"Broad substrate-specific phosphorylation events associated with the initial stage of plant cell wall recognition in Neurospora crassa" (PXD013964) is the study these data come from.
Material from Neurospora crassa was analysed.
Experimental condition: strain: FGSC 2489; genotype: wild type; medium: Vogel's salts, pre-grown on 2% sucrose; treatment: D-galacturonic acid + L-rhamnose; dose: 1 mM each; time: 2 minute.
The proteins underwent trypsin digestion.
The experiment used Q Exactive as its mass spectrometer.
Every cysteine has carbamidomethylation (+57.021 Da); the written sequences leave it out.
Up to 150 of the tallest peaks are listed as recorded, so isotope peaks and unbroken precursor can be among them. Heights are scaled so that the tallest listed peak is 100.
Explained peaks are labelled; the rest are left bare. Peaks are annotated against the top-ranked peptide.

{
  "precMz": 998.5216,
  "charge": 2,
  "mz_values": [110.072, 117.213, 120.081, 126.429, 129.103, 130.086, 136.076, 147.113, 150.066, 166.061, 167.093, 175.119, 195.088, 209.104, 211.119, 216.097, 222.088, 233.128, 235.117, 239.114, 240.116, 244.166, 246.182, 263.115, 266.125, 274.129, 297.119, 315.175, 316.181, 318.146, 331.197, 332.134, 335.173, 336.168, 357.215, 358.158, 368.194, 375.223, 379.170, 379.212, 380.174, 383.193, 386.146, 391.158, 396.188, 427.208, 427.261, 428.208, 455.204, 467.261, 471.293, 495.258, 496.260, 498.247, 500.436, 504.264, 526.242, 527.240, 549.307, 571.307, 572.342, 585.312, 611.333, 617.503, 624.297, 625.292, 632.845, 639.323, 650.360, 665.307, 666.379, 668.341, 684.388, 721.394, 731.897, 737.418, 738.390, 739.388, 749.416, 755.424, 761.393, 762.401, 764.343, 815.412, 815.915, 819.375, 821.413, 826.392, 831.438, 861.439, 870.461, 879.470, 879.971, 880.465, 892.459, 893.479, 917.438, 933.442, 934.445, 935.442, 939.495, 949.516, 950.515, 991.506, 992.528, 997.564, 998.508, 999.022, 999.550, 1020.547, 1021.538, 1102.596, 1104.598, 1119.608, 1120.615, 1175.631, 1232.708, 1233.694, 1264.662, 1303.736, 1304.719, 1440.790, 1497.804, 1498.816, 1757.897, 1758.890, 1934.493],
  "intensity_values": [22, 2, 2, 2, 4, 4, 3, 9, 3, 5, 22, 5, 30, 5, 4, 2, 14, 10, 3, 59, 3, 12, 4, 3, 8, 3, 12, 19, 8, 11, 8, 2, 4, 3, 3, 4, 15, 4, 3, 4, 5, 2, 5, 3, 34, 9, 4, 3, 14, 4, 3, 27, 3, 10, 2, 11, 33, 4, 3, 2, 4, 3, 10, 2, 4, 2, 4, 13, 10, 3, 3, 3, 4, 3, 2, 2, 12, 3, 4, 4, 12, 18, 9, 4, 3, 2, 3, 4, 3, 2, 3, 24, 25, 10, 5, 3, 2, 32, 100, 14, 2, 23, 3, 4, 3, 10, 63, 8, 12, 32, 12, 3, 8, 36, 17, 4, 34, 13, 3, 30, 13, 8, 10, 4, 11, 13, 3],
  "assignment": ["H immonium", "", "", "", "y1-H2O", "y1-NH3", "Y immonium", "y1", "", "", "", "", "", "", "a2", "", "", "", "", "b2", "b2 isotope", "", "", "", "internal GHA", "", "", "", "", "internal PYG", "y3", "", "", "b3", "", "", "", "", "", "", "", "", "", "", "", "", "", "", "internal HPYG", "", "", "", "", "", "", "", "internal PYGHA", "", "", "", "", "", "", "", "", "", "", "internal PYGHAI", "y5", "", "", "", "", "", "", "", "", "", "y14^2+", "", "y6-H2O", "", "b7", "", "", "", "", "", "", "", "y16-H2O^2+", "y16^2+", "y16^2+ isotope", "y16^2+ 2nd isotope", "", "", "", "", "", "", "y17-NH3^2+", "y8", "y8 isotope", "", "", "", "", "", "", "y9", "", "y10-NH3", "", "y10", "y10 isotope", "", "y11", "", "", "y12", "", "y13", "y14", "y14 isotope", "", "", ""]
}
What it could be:
1. THPYGHAIVAGIERYPSK: 99%
Mods: none
Theoretical neutral mass: 1995.0326 Da
Explained intensity: 39%
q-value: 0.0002
Source protein: 60S ribosomal protein L27 (NCU01827, Q1K580)
Neutral mass: 1995.029 Da
Order taken from the database: T1-H2, G11-E13, R14-Y15, P16-S17